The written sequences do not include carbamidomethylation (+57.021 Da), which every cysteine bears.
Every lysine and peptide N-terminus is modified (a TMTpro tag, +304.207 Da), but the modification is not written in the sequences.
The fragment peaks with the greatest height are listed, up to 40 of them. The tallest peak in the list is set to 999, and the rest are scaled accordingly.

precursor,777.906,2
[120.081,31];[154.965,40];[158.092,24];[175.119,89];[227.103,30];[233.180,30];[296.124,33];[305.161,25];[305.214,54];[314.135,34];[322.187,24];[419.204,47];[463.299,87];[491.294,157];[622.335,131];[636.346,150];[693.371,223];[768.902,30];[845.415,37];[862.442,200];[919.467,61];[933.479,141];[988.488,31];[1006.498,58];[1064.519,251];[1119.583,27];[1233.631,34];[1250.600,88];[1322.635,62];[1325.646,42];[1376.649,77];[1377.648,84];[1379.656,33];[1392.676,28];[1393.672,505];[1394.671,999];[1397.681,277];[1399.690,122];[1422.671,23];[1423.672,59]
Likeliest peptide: WMAPESINFR (0.99)
Molecular formula: C65[13C]7H108N16[15N]2O18S
Backbone bonds with an ion: 8 of 9
Protein match: Focal adhesion kinase 1 (Ptk2, P34152)
Position in protein: 588-597
Protein's organism: Mus musculus
Marked peaks:
mz,ion
1064.519,y9
693.371,b3
862.442,y7
491.294,b1
636.346,y5
933.479,y8
622.335,b2
175.119,y1
463.299,a1
919.467,b5
1006.498,b6
305.214,intact tag
419.204,y3-NH3
845.415,y7-NH3
1233.631,b8
314.135,PES internal
296.124,PES-H2O internal
120.081,imm F
988.488,b6-H2O
768.902,precursor-H2O 2+
227.103,PE internal
1119.583,b7
305.161,y2-NH3
158.092,y1-NH3
322.187,y2

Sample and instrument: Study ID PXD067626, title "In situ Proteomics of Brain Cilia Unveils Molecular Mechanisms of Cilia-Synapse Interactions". Taxonomy: Mus musculus. Recorded for this sample: extract: streptavidin-enriched biotinylated proteins; fraction: fraction 9. Enzyme used for proteolysis: trypsin. Fragmentation | HCD.